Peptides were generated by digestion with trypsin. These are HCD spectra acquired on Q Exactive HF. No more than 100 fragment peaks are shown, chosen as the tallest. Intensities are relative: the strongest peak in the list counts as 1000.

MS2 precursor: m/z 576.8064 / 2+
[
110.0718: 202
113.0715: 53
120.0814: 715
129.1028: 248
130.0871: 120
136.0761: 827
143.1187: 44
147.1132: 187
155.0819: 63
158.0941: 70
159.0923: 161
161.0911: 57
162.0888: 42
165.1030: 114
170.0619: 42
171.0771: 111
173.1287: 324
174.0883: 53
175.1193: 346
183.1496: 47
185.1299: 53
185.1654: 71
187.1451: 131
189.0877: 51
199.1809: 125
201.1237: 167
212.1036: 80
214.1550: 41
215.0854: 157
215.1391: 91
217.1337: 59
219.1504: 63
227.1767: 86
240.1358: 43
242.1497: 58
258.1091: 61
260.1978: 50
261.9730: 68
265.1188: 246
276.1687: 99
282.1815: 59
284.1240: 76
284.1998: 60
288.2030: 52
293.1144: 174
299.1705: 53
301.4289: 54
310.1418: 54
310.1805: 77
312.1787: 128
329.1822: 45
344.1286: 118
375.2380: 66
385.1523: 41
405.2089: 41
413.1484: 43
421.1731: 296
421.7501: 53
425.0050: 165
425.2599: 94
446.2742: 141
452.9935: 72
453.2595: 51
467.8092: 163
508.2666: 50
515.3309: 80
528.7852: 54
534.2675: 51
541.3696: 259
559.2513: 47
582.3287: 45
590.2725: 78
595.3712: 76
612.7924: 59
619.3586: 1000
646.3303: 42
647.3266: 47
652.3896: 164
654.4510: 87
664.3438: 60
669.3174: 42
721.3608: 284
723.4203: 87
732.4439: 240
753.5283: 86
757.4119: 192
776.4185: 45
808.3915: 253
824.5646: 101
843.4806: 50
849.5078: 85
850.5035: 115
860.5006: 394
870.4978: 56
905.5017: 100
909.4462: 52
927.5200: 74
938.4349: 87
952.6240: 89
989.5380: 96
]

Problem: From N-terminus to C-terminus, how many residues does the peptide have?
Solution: The peptide has 9 residues.

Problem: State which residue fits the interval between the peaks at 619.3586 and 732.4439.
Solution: Delta = 113.0853; match: leucine or isoleucine (L/I) (residue mass 113.0841).

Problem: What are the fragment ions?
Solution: imm(F) at 120.0814 | imm(Y) at 136.0761 | y1-NH3 at 158.0941 | y1 at 175.1193 | a2 at 265.1188 | y2 at 288.2030 | b2 at 293.1144 | y5^2 at 310.1805 | y3 at 375.2380 | b3 at 421.1731 | y7-H2O^2 at 421.7501 | y5 at 619.3586 | y6 at 732.4439 | y7-NH3 at 843.4806 | y7 at 860.5006 | y8 at 989.5380

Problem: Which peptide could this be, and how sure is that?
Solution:
* YEQLPFSIR, confident

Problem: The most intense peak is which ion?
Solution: You are looking at y5 at m/z 619.3586, which corresponds to the last 5 residues (PFSIR), charge 1+.

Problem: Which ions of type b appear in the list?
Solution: b2 and b3.

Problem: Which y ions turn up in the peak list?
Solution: y1, y2, y3, y5, y6, y7 and y8.